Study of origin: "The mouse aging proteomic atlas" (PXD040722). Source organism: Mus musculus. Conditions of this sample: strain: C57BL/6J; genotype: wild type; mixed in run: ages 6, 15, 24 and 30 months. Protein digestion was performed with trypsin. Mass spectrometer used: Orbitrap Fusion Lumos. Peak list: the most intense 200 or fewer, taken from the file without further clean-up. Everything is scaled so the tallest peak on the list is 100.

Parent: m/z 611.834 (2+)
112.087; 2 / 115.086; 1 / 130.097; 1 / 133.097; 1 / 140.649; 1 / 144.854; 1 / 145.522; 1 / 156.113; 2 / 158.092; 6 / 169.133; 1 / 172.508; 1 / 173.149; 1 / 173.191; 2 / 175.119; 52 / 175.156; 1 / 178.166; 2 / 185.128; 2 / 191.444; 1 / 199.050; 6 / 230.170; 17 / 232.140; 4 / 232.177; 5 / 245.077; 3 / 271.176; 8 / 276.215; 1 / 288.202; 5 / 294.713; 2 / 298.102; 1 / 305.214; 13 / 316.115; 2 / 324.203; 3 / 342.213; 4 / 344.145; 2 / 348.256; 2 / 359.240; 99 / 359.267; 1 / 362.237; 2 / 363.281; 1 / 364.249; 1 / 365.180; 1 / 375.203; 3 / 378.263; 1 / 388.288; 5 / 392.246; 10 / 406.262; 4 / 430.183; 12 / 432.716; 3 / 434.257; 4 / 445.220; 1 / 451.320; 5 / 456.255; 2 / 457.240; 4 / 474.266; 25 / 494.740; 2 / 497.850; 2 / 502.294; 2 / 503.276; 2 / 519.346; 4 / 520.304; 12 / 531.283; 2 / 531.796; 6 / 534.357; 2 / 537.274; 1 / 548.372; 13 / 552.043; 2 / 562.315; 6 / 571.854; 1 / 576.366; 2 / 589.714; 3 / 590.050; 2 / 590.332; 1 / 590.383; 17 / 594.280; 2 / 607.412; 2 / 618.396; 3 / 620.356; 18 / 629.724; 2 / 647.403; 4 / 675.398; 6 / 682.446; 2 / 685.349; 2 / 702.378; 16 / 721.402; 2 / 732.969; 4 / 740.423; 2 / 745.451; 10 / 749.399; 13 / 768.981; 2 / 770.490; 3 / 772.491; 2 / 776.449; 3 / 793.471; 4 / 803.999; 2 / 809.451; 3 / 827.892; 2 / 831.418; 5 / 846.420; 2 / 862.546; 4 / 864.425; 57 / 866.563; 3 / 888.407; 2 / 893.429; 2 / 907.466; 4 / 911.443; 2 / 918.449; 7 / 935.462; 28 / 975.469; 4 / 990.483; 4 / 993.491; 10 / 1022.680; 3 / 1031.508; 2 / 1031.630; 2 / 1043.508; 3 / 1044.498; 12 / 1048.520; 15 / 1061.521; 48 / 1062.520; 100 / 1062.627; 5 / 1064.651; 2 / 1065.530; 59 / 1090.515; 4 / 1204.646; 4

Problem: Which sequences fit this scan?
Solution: (+304.21)-SEVEDAIR
Posterior probability: 99%

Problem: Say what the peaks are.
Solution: 359.240 [y(3)], 864.425 [b(5)], 175.119 [y(1)], 935.462 [b(6)], 474.266 [y(4)], 620.356 [b(3)], 702.378 [y(6)], 749.399 [b(4)], 305.214 [cleaved tag], 392.246 [b(1)], 271.176 [y(2)-NH3], 158.092 [y(1)-NH3], 831.418 [y(7)], 288.202 [y(2)], 342.213 [y(3)-NH3], 907.466 [a(6)], 457.240 [y(4)-NH3], 721.402 [a(4)], 344.145 [internal VED], 112.087 [imm. R-NH3], 846.420 [b(5)-H2O], 503.276 [b(2)-H2O], 456.255 [y(4)-H2O], 316.115 [internal EDA], 685.349 [y(6)-NH3], 364.249 [a(1)], 298.102 [internal EDA-H2O]

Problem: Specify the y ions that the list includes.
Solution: y1, y2, y3, y4, y6 and y7.

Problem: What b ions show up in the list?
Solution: b1, b3, b4, b5 and b6.

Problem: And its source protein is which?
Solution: Angiotensin-converting enzyme 2 (Ace2, Q8R0I0), residues 698 to 705.